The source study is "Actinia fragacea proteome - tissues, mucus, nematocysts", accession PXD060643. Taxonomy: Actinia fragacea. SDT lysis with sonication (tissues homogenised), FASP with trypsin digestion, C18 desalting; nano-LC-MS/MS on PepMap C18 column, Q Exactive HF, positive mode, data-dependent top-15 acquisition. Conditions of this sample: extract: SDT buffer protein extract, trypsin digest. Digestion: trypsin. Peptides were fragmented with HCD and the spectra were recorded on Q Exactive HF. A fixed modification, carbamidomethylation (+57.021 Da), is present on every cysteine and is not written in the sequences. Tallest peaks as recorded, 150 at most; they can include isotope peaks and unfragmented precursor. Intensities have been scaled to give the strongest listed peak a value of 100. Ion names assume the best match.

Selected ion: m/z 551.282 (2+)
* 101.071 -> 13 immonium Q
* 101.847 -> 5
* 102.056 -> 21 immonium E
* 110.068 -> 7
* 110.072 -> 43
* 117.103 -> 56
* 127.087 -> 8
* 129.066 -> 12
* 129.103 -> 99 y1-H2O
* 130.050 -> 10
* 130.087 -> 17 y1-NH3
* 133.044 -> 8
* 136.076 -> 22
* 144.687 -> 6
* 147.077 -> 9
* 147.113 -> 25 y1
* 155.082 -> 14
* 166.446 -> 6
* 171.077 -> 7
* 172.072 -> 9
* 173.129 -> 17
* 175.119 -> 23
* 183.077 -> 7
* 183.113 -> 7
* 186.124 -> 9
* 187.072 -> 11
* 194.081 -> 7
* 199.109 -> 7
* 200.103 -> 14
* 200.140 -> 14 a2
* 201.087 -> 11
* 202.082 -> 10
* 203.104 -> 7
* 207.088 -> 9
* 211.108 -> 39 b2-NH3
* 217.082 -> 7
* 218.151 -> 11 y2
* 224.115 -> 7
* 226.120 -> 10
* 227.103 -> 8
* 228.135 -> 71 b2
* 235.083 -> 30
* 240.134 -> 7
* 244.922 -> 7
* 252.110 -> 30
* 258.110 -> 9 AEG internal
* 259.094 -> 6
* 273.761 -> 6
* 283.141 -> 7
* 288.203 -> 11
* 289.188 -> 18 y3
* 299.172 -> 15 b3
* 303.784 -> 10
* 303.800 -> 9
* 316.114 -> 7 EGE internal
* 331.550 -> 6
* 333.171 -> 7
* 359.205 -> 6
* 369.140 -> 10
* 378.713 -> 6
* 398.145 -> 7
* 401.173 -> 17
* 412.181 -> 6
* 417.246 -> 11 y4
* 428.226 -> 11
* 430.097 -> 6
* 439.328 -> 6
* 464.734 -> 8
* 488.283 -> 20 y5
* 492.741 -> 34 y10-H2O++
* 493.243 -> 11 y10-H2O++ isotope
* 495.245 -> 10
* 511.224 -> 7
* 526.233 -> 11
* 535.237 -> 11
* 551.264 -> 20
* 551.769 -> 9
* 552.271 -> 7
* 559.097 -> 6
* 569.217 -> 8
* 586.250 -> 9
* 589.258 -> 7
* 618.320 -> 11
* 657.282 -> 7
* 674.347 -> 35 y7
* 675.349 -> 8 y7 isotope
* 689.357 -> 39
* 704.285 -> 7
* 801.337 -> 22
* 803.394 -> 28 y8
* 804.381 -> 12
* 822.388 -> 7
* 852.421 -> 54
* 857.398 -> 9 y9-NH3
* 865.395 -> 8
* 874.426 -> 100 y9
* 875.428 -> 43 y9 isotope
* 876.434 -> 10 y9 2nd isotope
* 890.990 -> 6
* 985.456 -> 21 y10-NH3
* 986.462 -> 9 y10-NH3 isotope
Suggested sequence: VQAEGEAQAAK - very strong, 99%
Chemical formula: C45H76N14O18 | Theoretical neutral mass: 1100.5462 Da | Intensity explained: 44% | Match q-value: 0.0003 | From protein: Prohibitin (LOC116300145, A0A6P8IE11) | Protein positions: 225-235 | Order not shown by the fragments: V1-Q2, G5-E6